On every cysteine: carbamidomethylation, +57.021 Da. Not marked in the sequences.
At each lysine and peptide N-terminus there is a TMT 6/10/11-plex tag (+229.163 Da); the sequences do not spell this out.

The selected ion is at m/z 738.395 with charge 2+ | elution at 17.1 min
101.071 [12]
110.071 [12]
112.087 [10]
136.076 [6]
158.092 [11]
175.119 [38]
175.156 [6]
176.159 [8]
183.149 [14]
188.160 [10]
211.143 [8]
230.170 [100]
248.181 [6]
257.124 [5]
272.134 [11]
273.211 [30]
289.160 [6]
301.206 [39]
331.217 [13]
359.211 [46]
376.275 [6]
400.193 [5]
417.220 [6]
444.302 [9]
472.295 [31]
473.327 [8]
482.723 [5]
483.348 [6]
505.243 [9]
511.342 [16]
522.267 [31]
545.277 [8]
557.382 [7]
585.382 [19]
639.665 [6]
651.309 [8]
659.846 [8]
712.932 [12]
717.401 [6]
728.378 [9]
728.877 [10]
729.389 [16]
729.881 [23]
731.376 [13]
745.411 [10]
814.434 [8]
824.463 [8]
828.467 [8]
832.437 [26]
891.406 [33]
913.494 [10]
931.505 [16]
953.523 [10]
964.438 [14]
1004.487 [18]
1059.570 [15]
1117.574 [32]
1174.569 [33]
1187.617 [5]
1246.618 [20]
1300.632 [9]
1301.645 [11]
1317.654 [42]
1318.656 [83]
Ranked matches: {"ELICSVQQNR": "99%"}
Backbone bonds with an ion: 9 of 9; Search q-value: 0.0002; From protein: Non-structural maintenance of chromosomes element 4 (NSMCE4A, A0A8V0X2D1); Species: Gallus gallus; Measured neutral mass: 1474.775 Da
Fragment assignments:
imm(Q): 101.071
imm(R-NH3): 112.087
y1-NH3: 158.092
y1: 175.119
tag ion: 230.170
internal QQ: 257.124
y2-NH3: 272.134
y2: 289.160
a1: 331.217
b1: 359.211
y3-NH3: 400.193
y3: 417.220
a2: 444.302
b2: 472.295
y4: 545.277
a3: 557.382
b3: 585.382
parent-H2O++: 729.389
parent-NH3++: 729.881
y6: 731.376
b4: 745.411
b5-H2O: 814.434
b5: 832.437
y7: 891.406
b6-H2O: 913.494
b6: 931.505
y8: 1004.487
b7: 1059.570
y9: 1117.574
b8: 1187.617

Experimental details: Origin (species): Gallus gallus. Sample details: strain: specific-pathogen-free chicken; material: bursa of Fabricius; fraction: 5. Proteins were proteolysed with trypsin. The measurements used Q Exactive Plus as the mass spectrometer and HCD for fragmentation.